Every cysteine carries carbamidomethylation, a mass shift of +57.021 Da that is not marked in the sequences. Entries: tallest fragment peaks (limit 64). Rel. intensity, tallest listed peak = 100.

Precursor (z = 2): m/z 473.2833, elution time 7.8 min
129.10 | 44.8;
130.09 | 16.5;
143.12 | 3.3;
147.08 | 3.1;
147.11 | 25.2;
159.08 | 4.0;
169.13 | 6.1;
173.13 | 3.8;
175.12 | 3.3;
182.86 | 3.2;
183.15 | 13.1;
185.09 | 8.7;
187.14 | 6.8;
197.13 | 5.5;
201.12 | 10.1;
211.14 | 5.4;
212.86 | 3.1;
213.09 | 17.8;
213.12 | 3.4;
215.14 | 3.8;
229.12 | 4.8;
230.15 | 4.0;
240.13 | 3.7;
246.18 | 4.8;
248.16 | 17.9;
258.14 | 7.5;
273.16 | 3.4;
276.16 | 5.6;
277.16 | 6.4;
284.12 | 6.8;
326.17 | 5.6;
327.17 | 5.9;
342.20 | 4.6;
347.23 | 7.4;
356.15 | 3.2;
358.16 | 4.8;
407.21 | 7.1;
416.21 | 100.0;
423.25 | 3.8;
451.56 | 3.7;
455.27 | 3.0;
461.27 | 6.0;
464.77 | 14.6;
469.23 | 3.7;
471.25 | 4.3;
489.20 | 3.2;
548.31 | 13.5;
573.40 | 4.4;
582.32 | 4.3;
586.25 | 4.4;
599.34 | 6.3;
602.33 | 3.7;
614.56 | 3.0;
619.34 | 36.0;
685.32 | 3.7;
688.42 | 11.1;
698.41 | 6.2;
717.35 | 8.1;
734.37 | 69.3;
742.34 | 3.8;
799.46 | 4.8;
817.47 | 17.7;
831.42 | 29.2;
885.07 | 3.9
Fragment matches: {"y1 +K": 147.11, "y3 +IS": 347.23, "y7": 817.47, "b5": 599.34, "b7 +IS": 799.46, "y1-H2O": 129.10, "y1-NH3": 130.09, "b4-NH3": 469.23, "b5-NH3": 582.32, "parent-NH3(2+)": 464.77}
Sequence: KIDELISK
Match confidence: good
Mods: none; Elemental formula: C42H76N10O14; Monoisotopic mass: 944.5542 Da; Mass error: -2.3 ppm; Protein: DNA mismatch repair protein MSH1, mitochondrial (MSH1, P25846); Protein positions: 627-634; Taxon: Saccharomyces cerevisiae; Neutral mass: 944.552 Da; Residues the ladder does not order: I2-L5, I6-S7

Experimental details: The sample originates from Saccharomyces cerevisiae. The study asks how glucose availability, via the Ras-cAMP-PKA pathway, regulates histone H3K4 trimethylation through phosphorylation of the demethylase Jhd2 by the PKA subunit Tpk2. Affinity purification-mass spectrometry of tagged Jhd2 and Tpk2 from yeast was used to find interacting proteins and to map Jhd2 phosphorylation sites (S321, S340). Yeast grown in YPD to OD600 1.0; bead-beater lysis; anti-FLAG or IgG bead pull-down of tagged bait; on-bead reduction, alkylation, trypsin digestion; C18 desalting; nanoLC (PepMap C18, 70 min gradient) on Q Exactive HF, DDA; Proteome Discoverer search with phosphosites. For digestion, trypsin was used. The instrument in this experiment was Q Exactive HF; ions were fragmented by HCD.